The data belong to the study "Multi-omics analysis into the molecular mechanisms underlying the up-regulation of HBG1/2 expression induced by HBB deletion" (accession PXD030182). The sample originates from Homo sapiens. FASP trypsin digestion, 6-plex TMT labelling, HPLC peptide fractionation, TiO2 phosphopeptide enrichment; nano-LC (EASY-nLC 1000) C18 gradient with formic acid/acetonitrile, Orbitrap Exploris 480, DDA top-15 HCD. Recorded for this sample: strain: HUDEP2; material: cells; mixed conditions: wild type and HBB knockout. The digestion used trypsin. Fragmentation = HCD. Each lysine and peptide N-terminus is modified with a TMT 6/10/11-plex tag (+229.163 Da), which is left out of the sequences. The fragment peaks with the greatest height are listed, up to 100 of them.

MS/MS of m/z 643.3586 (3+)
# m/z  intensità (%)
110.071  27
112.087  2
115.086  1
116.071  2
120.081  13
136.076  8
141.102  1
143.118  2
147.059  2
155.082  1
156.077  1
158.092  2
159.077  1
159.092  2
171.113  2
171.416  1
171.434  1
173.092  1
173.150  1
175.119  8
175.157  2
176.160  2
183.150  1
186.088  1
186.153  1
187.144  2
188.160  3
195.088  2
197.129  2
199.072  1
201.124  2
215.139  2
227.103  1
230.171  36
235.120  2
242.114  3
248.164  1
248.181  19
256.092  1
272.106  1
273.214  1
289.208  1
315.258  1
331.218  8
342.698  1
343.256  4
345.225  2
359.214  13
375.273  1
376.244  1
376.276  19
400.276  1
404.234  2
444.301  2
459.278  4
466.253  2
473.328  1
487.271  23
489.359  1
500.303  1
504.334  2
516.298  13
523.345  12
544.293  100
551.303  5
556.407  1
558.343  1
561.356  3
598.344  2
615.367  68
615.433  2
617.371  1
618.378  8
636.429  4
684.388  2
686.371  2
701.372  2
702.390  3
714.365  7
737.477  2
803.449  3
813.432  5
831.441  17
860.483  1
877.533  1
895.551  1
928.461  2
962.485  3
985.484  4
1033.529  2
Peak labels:
376.276	y1 +K
523.345	y2 +F
636.429	y3 +L
737.477	y4 +T
895.551	y6 +SA
331.218	b1 +T
444.301	b2 +L
558.343	b3 +N
615.367	b4 +G
831.441	b6 +SE
962.485	b7 +M
877.533	y6-H2O
598.344	b4-NH3
684.388	b5-H2O
813.432	b6-H2O
803.449	a6
120.081	imm(F)
230.171	whole tag
Top hit: TLNGSEMASATLFK - 99%
PTMs: only the fixed ones; Precursor error: +2.6 ppm; Matched intensity: 37%; Bonds covered: 11 of 13; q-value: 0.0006; Protein: Sex comb on midleg-like protein 2 (SCML2, Q9UQR0); Position in protein: 148-161; Species: Homo sapiens; Observed mass: 1927.054 Da